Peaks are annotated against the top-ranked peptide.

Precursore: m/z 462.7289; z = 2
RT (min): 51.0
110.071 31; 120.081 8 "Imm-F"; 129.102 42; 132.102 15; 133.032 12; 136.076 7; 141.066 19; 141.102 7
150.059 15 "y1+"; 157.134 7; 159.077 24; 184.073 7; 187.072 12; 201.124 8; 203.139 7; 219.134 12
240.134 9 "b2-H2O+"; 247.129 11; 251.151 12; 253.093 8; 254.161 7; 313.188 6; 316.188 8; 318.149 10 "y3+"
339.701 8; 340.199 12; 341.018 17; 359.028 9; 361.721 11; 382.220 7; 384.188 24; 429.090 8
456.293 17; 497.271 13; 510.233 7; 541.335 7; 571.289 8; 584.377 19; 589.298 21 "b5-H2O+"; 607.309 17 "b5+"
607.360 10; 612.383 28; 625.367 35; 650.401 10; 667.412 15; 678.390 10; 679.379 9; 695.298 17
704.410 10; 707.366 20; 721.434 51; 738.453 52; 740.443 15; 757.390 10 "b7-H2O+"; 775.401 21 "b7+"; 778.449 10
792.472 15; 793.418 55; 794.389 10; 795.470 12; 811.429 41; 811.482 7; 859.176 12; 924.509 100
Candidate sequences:
* KEFTTPAM [0.90]
Molecular formula: C41H65N9O13S; Mass error: +1.1 ppm; Share of listed intensity explained: 10%; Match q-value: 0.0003; Protein: Mucin-17 (MUC17, Q685J3); Location: 3989-3996; Taxon: Homo sapiens; Neutral mass: 923.443 Da
Probably mixed in: IAQGVPRAL/2 at m/z 462.79, with 132.102 -> y1+ | 203.139 -> y2+ | 313.188 -> b3+ | 456.293 -> y4+ | 612.383 -> y6+ | 740.443 -> y7+ | 811.482 -> y8+

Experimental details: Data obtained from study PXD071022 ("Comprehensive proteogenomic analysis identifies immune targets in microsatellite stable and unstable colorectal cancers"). The sample is from Homo sapiens. Experimental condition: material: primary tumor tissue (large intestine); clinical group: colorectal adenocarcinoma; extract: HLA class I peptides (W6/32 immunoprecipitation). The peptides under study were measured in the absence of a protease digestion step. Mass spectrometer: Orbitrap Ascend.